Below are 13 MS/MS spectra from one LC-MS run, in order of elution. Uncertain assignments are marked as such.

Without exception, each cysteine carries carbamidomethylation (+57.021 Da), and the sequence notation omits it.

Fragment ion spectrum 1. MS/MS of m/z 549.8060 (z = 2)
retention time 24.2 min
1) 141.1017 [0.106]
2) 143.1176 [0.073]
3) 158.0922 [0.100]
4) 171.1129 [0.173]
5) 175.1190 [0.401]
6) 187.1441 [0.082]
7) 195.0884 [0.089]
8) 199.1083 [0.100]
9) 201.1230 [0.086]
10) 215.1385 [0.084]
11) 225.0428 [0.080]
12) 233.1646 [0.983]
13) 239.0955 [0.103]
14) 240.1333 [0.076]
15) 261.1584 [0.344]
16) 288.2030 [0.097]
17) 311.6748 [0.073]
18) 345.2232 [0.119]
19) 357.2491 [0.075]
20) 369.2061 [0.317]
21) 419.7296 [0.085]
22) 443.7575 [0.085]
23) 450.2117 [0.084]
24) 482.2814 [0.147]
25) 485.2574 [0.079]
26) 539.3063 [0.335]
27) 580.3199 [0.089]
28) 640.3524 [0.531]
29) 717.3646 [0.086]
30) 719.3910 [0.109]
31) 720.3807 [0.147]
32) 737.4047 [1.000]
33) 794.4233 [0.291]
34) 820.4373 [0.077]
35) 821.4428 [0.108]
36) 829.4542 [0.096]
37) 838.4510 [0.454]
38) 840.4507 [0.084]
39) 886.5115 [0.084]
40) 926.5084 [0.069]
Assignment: FITPTGHGLR
Probability: 0.99
Not ruled out: none
Modifications: none | Chemical formula: C50H79N15O13 | Mass error: -0.7 ppm | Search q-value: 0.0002 | Measured neutral mass: 1097.597 Da | Termini: one end was not made by the enzyme
Ions assigned:
* 143.1176 = internal GL-CO
* 158.0922 = y1-NH3
* 171.1129 = internal GL
* 175.1190 = y1
* 187.1441 = internal IT-CO
* 195.0884 = internal GH
* 199.1083 = internal TP
* 215.1385 = internal IT
* 233.1646 = a2
* 261.1584 = b2
* 288.2030 = y2
* 311.6748 = y6-H2O++
* 345.2232 = y3
* 369.2061 = y7++
* 419.7296 = y8++
* 450.2117 = internal PTGHG
* 482.2814 = y4
* 539.3063 = y5
* 640.3524 = y6
* 719.3910 = y7-H2O
* 720.3807 = y7-NH3
* 737.4047 = y7
* 820.4373 = y8-H2O
* 838.4510 = y8

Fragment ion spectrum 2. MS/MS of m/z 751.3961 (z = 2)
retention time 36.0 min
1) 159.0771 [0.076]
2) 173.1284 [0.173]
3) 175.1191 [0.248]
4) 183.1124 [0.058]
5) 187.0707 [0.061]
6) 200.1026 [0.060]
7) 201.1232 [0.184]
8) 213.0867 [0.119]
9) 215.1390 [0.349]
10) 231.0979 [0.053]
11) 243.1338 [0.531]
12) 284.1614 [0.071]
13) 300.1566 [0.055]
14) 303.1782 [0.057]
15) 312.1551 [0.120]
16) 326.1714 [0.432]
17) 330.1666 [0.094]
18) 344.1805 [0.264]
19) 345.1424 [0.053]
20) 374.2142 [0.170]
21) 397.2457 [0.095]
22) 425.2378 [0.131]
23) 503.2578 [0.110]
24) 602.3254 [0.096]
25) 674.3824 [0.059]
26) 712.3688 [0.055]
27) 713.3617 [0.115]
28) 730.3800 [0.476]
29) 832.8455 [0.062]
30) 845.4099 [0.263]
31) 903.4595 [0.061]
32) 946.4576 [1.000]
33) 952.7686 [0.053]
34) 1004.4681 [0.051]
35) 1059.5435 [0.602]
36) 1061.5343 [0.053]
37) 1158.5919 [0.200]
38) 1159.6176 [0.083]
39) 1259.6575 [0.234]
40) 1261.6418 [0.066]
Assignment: IETVITDQVEAQR
Probability: 0.99
Not ruled out: none
Modifications: none | Chemical formula: C63H108N18O24 | Mass error: -0.5 ppm | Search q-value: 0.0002 | Measured neutral mass: 1500.778 Da | Termini: one end was not made by the enzyme
Ions assigned:
* 173.1284 = internal TV-CO
* 175.1191 = y1
* 183.1124 = internal TV-H2O
* 200.1026 = internal AQ
* 201.1232 = internal TV
* 213.0867 = internal ET-H2O
* 215.1390 = a2
* 231.0979 = internal ET
* 243.1338 = b2
* 300.1566 = internal VEA
* 303.1782 = y2
* 312.1551 = internal ETV-H2O
* 326.1714 = b3-H2O
* 330.1666 = internal ETV
* 344.1805 = b3
* 345.1424 = internal TDQ
* 374.2142 = y3
* 425.2378 = b4-H2O
* 503.2578 = y4
* 602.3254 = y5
* 712.3688 = y6-H2O
* 713.3617 = y6-NH3
* 730.3800 = y6
* 845.4099 = y7
* 946.4576 = y8
* 1059.5435 = y9
* 1259.6575 = y11

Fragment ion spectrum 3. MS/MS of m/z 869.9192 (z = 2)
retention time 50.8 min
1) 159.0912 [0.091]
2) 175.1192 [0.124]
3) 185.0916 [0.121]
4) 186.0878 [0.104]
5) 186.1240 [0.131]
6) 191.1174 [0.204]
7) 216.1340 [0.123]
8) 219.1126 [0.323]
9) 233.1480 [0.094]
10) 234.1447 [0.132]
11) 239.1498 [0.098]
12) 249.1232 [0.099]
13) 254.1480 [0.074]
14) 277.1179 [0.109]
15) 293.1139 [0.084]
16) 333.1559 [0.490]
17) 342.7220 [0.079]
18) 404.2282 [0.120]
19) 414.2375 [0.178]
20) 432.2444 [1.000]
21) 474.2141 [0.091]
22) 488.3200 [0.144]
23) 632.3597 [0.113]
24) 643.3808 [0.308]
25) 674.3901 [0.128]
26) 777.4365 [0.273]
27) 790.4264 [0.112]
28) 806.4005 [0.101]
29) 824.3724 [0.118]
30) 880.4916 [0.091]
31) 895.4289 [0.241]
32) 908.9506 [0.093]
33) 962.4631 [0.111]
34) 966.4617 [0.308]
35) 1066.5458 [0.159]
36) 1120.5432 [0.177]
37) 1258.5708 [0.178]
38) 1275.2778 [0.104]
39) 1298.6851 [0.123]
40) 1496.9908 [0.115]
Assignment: FANVWSAGDASSLPTSK with an M+1 precursor
Probability: 0.55
Not ruled out: FAN[Deamidated]VWSAGDASSLPTSK (prob. 0.35)
A deamidated peptide is hard to tell from a heavier isotope of the unmodified one.
Measured neutral mass: 1737.824 Da (M+1 peak)
Ions assigned (top candidate):
* 159.0912 = imm. W
* 186.0878 = internal AN
* 191.1174 = a2
* 216.1340 = y2-H2O
* 219.1126 = b2
* 234.1447 = y2
* 333.1559 = b3
* 414.2375 = y4-H2O
* 432.2444 = y4
* 632.3597 = y6
* 790.4264 = y8
* 1120.5432 = y12

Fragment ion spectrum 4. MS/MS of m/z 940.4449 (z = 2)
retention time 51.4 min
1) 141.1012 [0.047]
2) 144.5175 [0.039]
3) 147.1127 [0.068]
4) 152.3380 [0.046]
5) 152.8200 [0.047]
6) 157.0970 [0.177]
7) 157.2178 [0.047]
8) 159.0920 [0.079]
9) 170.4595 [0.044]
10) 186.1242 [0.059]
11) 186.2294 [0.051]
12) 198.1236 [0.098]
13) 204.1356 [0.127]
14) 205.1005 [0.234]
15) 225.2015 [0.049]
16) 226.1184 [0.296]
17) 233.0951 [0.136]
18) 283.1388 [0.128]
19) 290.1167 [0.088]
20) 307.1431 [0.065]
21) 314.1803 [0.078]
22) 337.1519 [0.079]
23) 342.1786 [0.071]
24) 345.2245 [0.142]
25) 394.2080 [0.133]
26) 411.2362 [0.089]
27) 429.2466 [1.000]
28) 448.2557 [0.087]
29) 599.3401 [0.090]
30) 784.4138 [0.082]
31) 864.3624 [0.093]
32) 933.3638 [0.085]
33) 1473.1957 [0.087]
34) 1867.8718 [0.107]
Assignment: TMGQGPATFEEMGIPQGK with an M+1 precursor
Probability: 0.90
Not ruled out: none
Modifications: none | Chemical formula: C80H127N21O27S2 | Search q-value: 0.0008 | Measured neutral mass: 1878.875 Da (M+1 peak)
Ions assigned:
* 147.1127 = y1
* 186.1242 = y2-H2O
* 198.1236 = internal PQ-CO
* 204.1356 = y2
* 205.1005 = a2
* 226.1184 = internal PQ
* 233.0951 = b2
* 283.1388 = internal QGP
* 290.1167 = b3
* 314.1803 = y3-H2O
* 411.2362 = y4-H2O
* 429.2466 = y4

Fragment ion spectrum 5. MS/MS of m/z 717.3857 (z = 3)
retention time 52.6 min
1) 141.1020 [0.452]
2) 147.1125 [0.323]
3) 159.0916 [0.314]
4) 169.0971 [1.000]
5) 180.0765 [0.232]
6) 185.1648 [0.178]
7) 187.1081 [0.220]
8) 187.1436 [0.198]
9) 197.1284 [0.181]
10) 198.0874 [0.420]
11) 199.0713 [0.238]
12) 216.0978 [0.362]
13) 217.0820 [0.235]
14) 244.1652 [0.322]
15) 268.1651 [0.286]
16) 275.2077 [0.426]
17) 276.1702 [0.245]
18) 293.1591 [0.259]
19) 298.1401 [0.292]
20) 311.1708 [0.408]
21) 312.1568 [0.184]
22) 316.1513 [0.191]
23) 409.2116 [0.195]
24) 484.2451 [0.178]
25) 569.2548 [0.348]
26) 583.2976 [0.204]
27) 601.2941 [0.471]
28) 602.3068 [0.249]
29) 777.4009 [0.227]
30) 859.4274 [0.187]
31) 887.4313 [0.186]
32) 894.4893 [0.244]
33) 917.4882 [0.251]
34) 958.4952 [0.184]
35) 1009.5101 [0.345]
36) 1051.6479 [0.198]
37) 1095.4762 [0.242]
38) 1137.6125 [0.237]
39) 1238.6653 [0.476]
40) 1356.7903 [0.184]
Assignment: QSLPAVSEVTKDTLEEFKK with an M+1 precursor
Probability: 0.90
Not ruled out: none
Modifications: none | Chemical formula: C95H157N23O33 | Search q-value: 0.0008 | Measured neutral mass: 2149.135 Da (M+1 peak)
Ions assigned:
* 147.1125 = y1
* 198.0874 = b2-H2O
* 199.0713 = b2-NH3
* 216.0978 = b2
* 268.1651 = internal PAV
* 275.2077 = y2
* 298.1401 = internal VSE-H2O
* 311.1708 = b3-H2O
* 312.1568 = b3-NH3
* 316.1513 = internal VSE
* 409.2116 = b4-NH3
* 777.4009 = y13++
* 894.4893 = y7
* 1009.5101 = y8
* 1137.6125 = y9
* 1238.6653 = y10

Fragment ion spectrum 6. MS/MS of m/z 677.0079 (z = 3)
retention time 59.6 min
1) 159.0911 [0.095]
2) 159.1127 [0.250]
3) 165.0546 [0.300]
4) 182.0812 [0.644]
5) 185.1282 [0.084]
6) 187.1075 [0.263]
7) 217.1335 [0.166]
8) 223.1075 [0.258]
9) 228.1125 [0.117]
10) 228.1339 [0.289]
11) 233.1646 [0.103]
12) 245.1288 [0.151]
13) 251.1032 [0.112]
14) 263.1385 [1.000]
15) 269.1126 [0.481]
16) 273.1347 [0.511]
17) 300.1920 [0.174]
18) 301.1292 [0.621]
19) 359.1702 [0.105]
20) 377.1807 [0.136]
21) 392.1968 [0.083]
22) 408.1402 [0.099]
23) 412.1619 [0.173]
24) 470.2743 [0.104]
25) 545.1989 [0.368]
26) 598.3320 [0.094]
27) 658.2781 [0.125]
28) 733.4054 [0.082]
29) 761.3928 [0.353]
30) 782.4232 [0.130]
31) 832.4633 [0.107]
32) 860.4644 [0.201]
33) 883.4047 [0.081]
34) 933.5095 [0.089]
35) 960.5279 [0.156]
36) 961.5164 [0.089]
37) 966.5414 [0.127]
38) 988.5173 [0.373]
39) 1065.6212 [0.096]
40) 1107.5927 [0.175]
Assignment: HYEDLKDKPFFAGLVSY
Probability: 0.90
Not ruled out: none
Modifications: none | Chemical formula: C97H137N21O27 | Mass error: +1.3 ppm | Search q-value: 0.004 | Measured neutral mass: 2028.002 Da | Termini: one end was not made by the enzyme
Ions assigned:
* 182.0812 = y1
* 251.1032 = y2-H2O
* 269.1126 = y2
* 273.1347 = a2
* 300.1920 = internal LVS
* 301.1292 = b2
* 392.1968 = internal PFF
* 408.1402 = internal YED
* 412.1619 = b3-H2O
* 545.1989 = b4
* 658.2781 = b5

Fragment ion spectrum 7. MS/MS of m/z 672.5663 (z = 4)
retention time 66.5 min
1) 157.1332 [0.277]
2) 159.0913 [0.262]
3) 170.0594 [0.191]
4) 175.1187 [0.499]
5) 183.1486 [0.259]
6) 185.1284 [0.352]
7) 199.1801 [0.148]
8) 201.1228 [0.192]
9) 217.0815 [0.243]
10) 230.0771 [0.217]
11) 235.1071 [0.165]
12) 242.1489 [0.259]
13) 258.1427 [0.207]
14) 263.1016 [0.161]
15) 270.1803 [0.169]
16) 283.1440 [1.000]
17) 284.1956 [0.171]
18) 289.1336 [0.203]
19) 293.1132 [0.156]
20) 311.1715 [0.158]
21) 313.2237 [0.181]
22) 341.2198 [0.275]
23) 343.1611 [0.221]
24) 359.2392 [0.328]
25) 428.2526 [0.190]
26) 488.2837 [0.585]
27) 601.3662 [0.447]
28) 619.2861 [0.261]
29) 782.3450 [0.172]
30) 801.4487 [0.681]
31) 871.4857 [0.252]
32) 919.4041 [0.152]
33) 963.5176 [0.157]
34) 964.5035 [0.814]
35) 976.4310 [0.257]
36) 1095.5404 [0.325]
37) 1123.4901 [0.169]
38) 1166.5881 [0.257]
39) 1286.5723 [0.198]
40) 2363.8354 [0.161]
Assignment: YFDTGSGDHGKDLQAMYEAIELAR
Probability: 0.90
Not ruled out: none
Modifications: none | Chemical formula: C117H175N31O40S | Mass error: +1.0 ppm | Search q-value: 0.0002 | Measured neutral mass: 2686.236 Da | Termini: one end was not made by the enzyme
Ions assigned:
* 157.1332 = internal AI-CO
* 175.1187 = y1
* 185.1284 = internal AI
* 217.0815 = internal DT
* 235.1071 = internal FD-CO
* 242.1489 = internal LQ
* 263.1016 = internal FD
* 283.1440 = a2
* 293.1132 = internal YE
* 359.2392 = y3
* 488.2837 = y4
* 601.3662 = y5
* 801.4487 = y7
* 964.5035 = y8
* 1095.5404 = y9
* 1166.5881 = y10

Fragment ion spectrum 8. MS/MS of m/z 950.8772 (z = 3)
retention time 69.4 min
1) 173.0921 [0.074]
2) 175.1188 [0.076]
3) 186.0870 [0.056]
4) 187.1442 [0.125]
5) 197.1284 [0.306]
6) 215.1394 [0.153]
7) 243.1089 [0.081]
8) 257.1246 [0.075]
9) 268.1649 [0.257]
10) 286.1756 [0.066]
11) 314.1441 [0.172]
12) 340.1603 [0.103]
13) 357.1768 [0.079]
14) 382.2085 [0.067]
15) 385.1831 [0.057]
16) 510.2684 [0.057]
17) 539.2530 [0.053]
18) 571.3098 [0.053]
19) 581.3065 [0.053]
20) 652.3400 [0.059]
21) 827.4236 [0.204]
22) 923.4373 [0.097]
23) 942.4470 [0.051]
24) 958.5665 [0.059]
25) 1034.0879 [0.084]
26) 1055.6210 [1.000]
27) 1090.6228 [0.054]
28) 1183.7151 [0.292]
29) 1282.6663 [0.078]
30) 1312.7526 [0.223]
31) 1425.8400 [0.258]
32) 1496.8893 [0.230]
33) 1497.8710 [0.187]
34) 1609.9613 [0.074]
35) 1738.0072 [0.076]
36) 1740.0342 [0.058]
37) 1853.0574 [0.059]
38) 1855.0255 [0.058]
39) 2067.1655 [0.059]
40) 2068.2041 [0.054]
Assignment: ITAAGGQAITLDQLALEKPTGANTLLLR with an M+1 precursor
Probability: 0.99
Not ruled out: none
Modifications: none | Chemical formula: C125H217N35O40 | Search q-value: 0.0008 | Measured neutral mass: 2849.610 Da (M+1 peak)
Ions assigned:
* 173.0921 = internal TA
* 175.1188 = y1
* 186.0870 = internal GQ
* 187.1442 = a2
* 197.1284 = b2-H2O
* 215.1394 = b2
* 243.1089 = internal GGQ
* 257.1246 = internal GQA
* 268.1649 = b3-H2O
* 286.1756 = b3
* 314.1441 = internal AGGQ
* 357.1768 = internal LDQ
* 581.3065 = b7-H2O
* 652.3400 = b8-H2O
* 958.5665 = y9
* 1034.0879 = y19++
* 1055.6210 = y10
* 1090.6228 = y20++
* 1183.7151 = y11
* 1312.7526 = y12
* 1425.8400 = y13
* 1496.8893 = y14
* 1609.9613 = y15
* 1738.0072 = y16
* 1853.0574 = y17
* 2067.1655 = y19

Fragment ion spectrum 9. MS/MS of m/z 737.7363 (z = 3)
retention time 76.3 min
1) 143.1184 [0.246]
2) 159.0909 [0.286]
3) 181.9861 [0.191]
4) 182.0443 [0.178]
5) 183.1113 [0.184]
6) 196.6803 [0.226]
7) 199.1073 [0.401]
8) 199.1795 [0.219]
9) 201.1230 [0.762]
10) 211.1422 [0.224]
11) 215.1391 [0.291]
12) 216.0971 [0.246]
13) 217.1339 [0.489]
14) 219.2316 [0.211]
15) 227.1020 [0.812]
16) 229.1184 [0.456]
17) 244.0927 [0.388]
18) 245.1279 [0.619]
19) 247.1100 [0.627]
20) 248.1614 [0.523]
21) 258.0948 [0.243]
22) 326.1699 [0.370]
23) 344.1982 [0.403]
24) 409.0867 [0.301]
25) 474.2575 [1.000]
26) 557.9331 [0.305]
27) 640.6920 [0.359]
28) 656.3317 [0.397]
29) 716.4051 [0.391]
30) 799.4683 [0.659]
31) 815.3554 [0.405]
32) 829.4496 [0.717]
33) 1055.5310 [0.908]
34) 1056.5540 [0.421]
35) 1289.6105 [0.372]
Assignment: DLVKPFVPFLPEVQQPETK
Probability: 0.80
Not ruled out: none
Measured neutral mass: 2210.187 Da
Ions assigned:
* 201.1230 = a2
* 229.1184 = b2
* 248.1614 = y2
* 326.1699 = internal PEV
* 344.1982 = internal PFV
* 474.2575 = y4
* 799.4683 = b7
* 829.4496 = y7
* 1055.5310 = y9

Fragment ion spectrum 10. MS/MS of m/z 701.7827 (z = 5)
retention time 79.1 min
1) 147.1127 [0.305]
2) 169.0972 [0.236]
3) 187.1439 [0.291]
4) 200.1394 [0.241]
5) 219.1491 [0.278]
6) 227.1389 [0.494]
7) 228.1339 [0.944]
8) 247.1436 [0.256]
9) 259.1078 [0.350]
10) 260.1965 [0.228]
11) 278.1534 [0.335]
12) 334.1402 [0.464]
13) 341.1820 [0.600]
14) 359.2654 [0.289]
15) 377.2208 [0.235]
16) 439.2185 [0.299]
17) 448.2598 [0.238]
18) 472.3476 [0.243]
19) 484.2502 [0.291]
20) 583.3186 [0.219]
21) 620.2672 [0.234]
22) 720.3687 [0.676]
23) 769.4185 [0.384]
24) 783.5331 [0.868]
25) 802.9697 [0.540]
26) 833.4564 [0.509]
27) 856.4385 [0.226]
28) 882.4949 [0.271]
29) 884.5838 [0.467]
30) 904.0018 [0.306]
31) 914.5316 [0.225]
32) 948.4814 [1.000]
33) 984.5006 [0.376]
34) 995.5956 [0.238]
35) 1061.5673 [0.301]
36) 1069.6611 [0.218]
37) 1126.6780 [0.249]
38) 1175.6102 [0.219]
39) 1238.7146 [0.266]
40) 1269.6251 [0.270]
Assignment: KILAGEEDQLGDITTLSDPAVVDKIISVVHEAK with an M+1 precursor
Probability: 0.90
Not ruled out: none
Modifications: none | Chemical formula: C154H259N39O53 | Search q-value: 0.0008 | Measured neutral mass: 3503.877 Da (M+1 peak)
Ions assigned:
* 147.1127 = y1
* 200.1394 = y2-H2O
* 228.1339 = y6+++
* 484.2502 = y4
* 583.3186 = y5
* 769.4185 = y7
* 802.9697 = y15++
* 856.4385 = b8
* 882.4949 = y8
* 904.0018 = y17++
* 984.5006 = b9
* 995.5956 = y9
* 1238.7146 = y11
* 1269.6251 = b12

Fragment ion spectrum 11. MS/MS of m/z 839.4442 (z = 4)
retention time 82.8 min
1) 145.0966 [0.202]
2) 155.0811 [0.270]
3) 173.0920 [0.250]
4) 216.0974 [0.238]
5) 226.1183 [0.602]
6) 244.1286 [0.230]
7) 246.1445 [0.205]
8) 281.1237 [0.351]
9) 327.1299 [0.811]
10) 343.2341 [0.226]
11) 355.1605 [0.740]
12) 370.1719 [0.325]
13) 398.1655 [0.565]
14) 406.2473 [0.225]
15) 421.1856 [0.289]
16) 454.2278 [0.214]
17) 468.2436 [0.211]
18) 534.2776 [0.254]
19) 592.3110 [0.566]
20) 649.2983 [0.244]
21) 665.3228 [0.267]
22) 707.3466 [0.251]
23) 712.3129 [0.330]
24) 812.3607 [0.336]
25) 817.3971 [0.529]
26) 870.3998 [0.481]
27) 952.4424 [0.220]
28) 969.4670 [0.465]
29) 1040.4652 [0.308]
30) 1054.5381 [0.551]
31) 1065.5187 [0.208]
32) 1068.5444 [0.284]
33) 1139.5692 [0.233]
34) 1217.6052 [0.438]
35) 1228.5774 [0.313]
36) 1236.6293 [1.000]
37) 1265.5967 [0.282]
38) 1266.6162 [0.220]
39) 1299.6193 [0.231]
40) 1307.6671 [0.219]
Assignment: TASTFGIDKFPTLLLLPGGDAPGIVYDGEMKK with an M+3 precursor
Probability: 0.90
Not ruled out: none
Modifications: none | Chemical formula: C154H243N35O46S | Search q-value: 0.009 | Measured neutral mass: 3353.748 Da (M+3 peak)
Ions assigned:
* 145.0966 = a2
* 155.0811 = b2-H2O
* 173.0920 = b2
* 226.1183 = internal APG
* 327.1299 = internal PGGD
* 398.1655 = internal PGGDA
* 406.2473 = y3
* 592.3110 = y5
* 707.3466 = y6
* 817.3971 = y16++
* 870.3998 = y7
* 952.4424 = y8-NH3
* 969.4670 = y8
* 1065.5187 = y9-NH3
* 1068.5444 = b10
* 1139.5692 = y10
* 1236.6293 = y11
* 1307.6671 = y12

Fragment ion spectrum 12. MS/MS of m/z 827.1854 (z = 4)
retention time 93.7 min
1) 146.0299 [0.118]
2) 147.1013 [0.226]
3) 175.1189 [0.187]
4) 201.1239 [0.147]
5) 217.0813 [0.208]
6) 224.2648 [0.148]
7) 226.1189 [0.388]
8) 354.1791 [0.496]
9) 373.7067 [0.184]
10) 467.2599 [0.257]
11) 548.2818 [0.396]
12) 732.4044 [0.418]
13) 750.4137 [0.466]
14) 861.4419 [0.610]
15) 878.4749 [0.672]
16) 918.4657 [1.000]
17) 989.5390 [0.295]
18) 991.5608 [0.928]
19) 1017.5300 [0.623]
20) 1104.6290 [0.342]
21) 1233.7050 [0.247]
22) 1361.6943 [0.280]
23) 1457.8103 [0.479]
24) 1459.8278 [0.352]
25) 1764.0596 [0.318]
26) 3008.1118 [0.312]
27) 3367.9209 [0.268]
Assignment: RLYDALEGVQSELGTSQPQQIIQYVEALR with an M+1 precursor
Probability: 0.90
Not ruled out: none
Modifications: none | Chemical formula: C145H234N40O48 | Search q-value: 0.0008 | Measured neutral mass: 3304.712 Da (M+1 peak)
Ions assigned:
* 175.1189 = y1
* 217.0813 = internal SE
* 226.1189 = internal QP
* 354.1791 = internal QPQ
* 467.2599 = internal PQQI
* 548.2818 = b4
* 732.4044 = b6
* 750.4137 = y6
* 861.4419 = b7
* 878.4749 = y7
* 918.4657 = b8
* 989.5390 = a9
* 991.5608 = y8
* 1017.5300 = b9
* 1104.6290 = y9
* 1457.8103 = y12

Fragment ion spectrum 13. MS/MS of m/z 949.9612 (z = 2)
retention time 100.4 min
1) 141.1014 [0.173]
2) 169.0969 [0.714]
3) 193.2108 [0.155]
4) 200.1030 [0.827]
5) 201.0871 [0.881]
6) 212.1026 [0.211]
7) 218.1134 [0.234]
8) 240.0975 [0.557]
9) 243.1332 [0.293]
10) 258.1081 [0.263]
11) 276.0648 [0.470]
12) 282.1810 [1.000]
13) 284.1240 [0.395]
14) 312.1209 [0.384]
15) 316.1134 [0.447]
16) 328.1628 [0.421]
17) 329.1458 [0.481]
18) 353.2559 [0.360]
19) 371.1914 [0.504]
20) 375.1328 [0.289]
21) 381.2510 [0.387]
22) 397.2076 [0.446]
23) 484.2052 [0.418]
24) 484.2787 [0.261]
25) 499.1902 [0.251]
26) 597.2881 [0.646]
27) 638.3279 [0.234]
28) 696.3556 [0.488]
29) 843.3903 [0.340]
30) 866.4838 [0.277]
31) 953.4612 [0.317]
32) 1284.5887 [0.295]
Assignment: AEDPALVQELLDCVQQA
Probability: 0.90
Not ruled out: none
Modifications: only the fixed ones | Chemical formula: C80H131N21O30S | Mass error: -0.7 ppm | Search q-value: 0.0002 | Measured neutral mass: 1897.908 Da | Termini: one end was not made by the enzyme
Ions assigned:
* 200.1030 = y2-H2O
* 201.0871 = b2
* 218.1134 = y2
* 282.1810 = internal PAL
* 284.1240 = internal DPA
* 316.1134 = b3
* 328.1628 = y3-H2O
* 329.1458 = y3-NH3
* 371.1914 = internal QEL
* 375.1328 = internal DCV
* 381.2510 = internal PALV
* 397.2076 = internal DPAL
* 484.2052 = b5
* 484.2787 = internal QELL
* 597.2881 = b6
* 696.3556 = b7
* 953.4612 = b9

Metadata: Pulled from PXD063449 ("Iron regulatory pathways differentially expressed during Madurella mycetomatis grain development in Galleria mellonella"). Species sampled: Madurella mycetomatis. Madurella mycetomatis grain formation was studied in a Galleria mellonella larval infection model by transcriptomics. The sample: strain: MM55; material: mycelia; treatment: iron limitation; time: 7 days; medium: iron-deplete yeast nitrogen base with glucose and glutamine, pH 6.5; extract: SDS lysate, FASP tryptic digest. Digestion was done with trypsin. Spectra were acquired by HCD fragmentation; the instrument was Q Exactive.